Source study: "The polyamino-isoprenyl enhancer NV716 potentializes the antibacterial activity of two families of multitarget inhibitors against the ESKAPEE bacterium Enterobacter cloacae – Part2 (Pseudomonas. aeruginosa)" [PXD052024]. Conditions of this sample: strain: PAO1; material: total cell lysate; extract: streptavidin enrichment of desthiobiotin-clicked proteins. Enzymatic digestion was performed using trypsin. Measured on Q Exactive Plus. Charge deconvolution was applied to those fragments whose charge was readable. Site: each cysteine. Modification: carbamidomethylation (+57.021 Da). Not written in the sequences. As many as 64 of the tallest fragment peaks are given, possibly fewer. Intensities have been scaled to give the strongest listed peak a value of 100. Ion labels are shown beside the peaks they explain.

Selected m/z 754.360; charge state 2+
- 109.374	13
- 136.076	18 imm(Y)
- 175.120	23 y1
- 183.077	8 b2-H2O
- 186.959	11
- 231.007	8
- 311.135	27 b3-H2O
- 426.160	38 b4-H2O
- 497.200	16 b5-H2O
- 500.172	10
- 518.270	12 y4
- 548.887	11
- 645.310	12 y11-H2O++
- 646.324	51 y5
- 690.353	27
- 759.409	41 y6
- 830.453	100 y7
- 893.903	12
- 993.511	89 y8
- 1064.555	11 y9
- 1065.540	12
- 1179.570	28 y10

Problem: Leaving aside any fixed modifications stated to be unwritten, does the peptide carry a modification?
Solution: No, none to report.

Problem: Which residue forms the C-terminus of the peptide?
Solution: Arginine, symbol R.

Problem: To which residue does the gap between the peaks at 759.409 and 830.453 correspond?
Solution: The gap equals 71.044 and corresponds to alanine (A), which has a residue mass of 71.037.

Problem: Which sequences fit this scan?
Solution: EAQDAYALQSQQR (prob. 0.99)

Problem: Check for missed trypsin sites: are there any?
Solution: The peptide contains none.

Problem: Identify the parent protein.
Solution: Thiolase N-terminal domain-containing protein (ALP65_02036, A0A3M5ELW6), residues 164 to 176 (other genes whose proteins hold it: 7).